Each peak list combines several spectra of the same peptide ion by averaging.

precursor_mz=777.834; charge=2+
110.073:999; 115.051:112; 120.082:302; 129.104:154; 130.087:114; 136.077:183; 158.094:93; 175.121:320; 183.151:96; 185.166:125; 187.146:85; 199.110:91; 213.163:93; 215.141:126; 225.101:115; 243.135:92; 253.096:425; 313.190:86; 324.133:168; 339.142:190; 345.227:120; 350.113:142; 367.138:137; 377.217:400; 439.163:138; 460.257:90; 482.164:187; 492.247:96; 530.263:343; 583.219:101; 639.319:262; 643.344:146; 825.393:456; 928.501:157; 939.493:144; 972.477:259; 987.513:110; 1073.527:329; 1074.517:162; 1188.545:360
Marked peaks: y1 at 175.121, y3 at 377.217, y4 at 492.247, y5 at 639.319, y6 at 825.393, y7 at 972.477, y8 at 1073.527, y9 at 1188.545, b1 at 115.051, b3 at 367.138, b4 at 482.164, b5 at 583.219, y1-NH3 at 158.094, a3 at 339.142, DH-CO internal at 225.101, DH internal at 253.096, immonium H at 110.073, immonium F at 120.082, y8+i at 1074.517
Peptide matches:
1. (+43.01)-ADHDTFWFDTTR (99%)
Molecular formula: C69H91N19O23
Cleavages seen: 9 of 11
Species: Escherichia coli

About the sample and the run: The sample was sourced from Escherichia coli. Which fragmentation method? HCD.